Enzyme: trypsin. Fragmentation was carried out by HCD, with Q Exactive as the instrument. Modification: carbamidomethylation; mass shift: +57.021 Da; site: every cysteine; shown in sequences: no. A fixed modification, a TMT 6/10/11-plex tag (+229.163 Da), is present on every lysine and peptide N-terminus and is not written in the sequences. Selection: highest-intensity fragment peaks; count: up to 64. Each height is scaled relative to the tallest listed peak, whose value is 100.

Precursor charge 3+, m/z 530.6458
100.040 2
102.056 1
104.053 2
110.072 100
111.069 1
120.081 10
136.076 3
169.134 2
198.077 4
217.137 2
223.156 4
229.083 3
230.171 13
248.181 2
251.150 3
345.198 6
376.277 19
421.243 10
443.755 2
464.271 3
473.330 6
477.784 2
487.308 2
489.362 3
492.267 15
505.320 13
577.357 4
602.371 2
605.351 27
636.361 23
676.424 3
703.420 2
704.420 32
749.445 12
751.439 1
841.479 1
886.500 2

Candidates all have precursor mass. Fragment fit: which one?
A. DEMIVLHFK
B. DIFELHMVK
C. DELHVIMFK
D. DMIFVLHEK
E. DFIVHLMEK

Answer: E
Matched fragment ions of the b and y series: 2 for A, 3 for B, 2 for C, 3 for D and 13 for E.

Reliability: very strong, 99%
Interpreted peaks:
102.056	E immonium
104.053	M immonium
110.072	H immonium
120.081	F immonium
223.156	int(HL-CO)
230.171	intact tag
251.150	int(HL)
345.198	b1
376.277	y1
421.243	b5++
443.755	y5++
464.271	a2
477.784	b6++
487.308	y2-H2O
492.267	b2
505.320	y2
577.357	a3
605.351	b3
636.361	y3
676.424	a4
704.420	b4
749.445	y4
841.479	b5
886.500	y5